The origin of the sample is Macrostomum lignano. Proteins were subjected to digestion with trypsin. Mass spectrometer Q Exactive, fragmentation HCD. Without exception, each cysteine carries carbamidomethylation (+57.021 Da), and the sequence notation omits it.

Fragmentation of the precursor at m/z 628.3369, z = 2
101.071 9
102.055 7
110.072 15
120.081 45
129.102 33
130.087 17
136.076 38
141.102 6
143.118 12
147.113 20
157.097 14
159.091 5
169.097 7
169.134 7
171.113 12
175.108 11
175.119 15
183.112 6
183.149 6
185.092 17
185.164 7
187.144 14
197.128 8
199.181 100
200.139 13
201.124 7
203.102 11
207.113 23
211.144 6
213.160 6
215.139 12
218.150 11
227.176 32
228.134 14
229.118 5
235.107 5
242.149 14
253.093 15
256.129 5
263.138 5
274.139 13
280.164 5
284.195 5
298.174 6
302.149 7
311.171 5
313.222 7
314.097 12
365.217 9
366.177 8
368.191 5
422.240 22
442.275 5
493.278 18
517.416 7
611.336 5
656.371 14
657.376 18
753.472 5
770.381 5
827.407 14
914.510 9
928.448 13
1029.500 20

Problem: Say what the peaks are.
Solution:
y1 147.113
y2 218.150
y3 365.217
y4 422.240
y5 493.278
y7 770.381
y8 827.407
y9 928.448
y10 1029.500
b2 227.176
y1-H2O 129.102
y1-NH3 130.087
y2-H2O 200.139
y2-NH3 201.124
a2 199.181
internal TT-CO 175.108
internal TT-H2O 185.092
internal LT-CO 187.144
internal LT-H2O 197.128
internal TT 203.102
internal YA-CO 207.113
internal LT 215.139
internal YA 235.107
F immonium 120.081
Y immonium 136.076

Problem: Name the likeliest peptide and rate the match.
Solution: LLTTGNYAGFAK
Estimated confidence: 99%